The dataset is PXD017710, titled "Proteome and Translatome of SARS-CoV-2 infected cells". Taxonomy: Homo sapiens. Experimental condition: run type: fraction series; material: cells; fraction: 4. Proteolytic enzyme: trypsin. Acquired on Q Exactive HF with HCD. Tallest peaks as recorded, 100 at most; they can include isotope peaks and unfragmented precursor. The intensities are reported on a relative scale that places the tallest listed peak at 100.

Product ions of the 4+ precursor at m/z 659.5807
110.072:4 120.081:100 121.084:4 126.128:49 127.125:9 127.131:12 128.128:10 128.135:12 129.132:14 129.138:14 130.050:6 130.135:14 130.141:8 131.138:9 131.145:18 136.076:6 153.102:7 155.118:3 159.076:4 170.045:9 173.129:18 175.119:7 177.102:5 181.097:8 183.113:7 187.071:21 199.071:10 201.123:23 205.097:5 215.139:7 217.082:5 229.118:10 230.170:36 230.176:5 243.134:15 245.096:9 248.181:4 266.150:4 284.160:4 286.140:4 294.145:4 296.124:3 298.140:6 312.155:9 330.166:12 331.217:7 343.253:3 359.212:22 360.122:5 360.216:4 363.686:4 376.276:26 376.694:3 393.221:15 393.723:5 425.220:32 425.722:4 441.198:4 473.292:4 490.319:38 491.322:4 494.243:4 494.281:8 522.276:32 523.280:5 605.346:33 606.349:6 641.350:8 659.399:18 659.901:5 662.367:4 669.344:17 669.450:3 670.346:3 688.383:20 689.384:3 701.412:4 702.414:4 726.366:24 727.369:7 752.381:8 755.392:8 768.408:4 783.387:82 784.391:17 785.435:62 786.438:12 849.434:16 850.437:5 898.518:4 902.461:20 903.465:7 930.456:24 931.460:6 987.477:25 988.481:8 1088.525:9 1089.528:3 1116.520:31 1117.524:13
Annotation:
* 376.28 = y1
* 490.32 = y2
* 605.35 = y3
* 752.38 = y4
* 376.69 = y4(2+)
* 849.43 = y5
* 425.22 = y5(2+)
* 359.21 = b1
* 522.28 = b2
* 669.34 = b3
* 726.37 = b4
* 783.39 = b5
* 930.46 = b6
* 987.48 = b7
* 1116.52 = b8
* 473.29 = y2-NH3
* 688.38 = y4-CH4SO
* 785.44 = y5-CH4SO
* 393.22 = y5-CH4SO(2+)
* 898.52 = y6-CH4SO
* 331.22 = a1
* 494.28 = a2
* 641.35 = a3
* 755.39 = a5
* 902.46 = a6
* 1088.53 = a8
* 159.08 = GE-CO internal
* 173.13 = SI-CO internal
* 177.10 = FG-CO internal
* 183.11 = SI-H2O internal
* 187.07 = GE internal
* 199.07 = ES-H2O internal
* 201.12 = SI internal
* 205.10 = FG internal
* 215.14 = IE-CO internal
* 217.08 = ES internal
* 229.12 = EV internal
* 243.13 = IE internal
* 245.10 = PM[+15.9949] internal
* 286.14 = GEV internal
* 312.16 = ESI-H2O internal
* 330.17 = ESI internal
* 360.12 = PM[+15.9949]D internal
* 120.08 = imm. F
* 136.08 = imm. Y
* 230.17 = intact tag
* 126.13 = tag reporter
* 127.13 = tag reporter
* 127.13 = tag reporter
* 128.13 = tag reporter
* 128.14 = tag reporter
* 129.13 = tag reporter
* 129.14 = tag reporter
* 130.14 = tag reporter
* 130.14 = tag reporter
* 131.14 = tag reporter
* 131.15 = tag reporter
* 121.08 = imm. F iso1
* 360.22 = b1 iso1
* 393.72 = y5-CH4SO(2+) iso1
* 425.72 = y5(2+) iso1
* 491.32 = y2 iso1
* 523.28 = b2 iso1
* 606.35 = y3 iso1
* 670.35 = b3 iso1
* 689.38 = y4-CH4SO iso1
* 727.37 = b4 iso1
* 784.39 = b5 iso1
* 786.44 = y5-CH4SO iso1
* 850.44 = y5 iso1
* 903.47 = a6 iso1
* 931.46 = b6 iso1
* 988.48 = b7 iso1
* 1089.53 = a8 iso1
* 1117.52 = b8 iso1
Plausible peptides: {"[+229.1629]-EYFGGFGEVESIELPM[+15.9949]DNK[+229.1629]": "confident"}
Modifications: a TMT 6/10/11-plex tag on the N-terminus, oxidation on M16 and a TMT 6/10/11-plex tag on K19
Precursor mass error: +0.3 ppm
Intensity explained: 90%
Bond coverage: 13 of 18
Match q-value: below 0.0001
From protein: Heterogeneous nuclear ribonucleoprotein D0 (HNRNPD, Q14103)
Neutral mass: 2634.294 Da
Order not fixed by the main ion series: V9-L14